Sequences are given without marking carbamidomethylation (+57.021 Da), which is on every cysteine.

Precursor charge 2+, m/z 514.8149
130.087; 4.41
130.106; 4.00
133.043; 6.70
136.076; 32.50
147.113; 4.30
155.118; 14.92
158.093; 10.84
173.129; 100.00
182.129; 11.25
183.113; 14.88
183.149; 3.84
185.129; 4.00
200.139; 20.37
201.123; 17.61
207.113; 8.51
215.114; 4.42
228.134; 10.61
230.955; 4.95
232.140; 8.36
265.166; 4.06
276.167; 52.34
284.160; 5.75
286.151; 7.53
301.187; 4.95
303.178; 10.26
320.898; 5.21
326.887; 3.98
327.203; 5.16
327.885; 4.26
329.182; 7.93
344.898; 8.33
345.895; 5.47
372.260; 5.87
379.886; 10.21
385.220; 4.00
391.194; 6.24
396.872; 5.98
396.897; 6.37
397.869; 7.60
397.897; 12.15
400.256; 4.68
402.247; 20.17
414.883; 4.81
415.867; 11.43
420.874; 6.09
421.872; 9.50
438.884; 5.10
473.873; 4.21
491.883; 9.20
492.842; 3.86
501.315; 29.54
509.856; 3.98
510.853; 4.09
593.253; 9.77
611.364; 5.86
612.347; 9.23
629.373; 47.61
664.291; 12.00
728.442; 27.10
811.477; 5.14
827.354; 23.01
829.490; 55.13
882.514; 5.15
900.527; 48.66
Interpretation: KATVQVVAGR, very strong
PTMs: none
Theoretical neutral mass: 1027.6138 Da
Explained intensity: 60%
Backbone bonds with an ion: 8 of 9
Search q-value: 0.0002
From protein: Thiol proteinase inhibitor (KNG1, A0A5F5PUE2)
Residues whose order the peaks leave open: G9-R10
Peak annotations: {"y1-17": 158.093, "internal TV-28": 173.129, "b2-18": 182.129, "b2-17": 183.113, "b2": 200.139, "internal TV": 201.123, "y2-17": 215.114, "internal VQ": 228.134, "y2": 232.140, "b3-17": 284.160, "y3-17": 286.151, "b3": 301.187, "y3": 303.178, "internal VQV": 327.203, "internal TVQ": 329.182, "a4": 372.260, "y4-17": 385.220, "b4": 400.256, "y4": 402.247, "y5": 501.315, "y6-17": 612.347, "y6": 629.373, "y7": 728.442, "y8-18": 811.477, "y8": 829.490, "y9-18": 882.514, "y9": 900.527}

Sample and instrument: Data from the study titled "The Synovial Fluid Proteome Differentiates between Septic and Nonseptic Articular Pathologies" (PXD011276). Sampled organism(s): Equus caballus. Sample conditions: material: synovial fluid; health: healthy; collection: post mortem, abattoir; extract: ProteoMiner low-abundance protein enrichment, on-bead tryptic digest. The protease used was trypsin. Acquisition instrument: Q Exactive.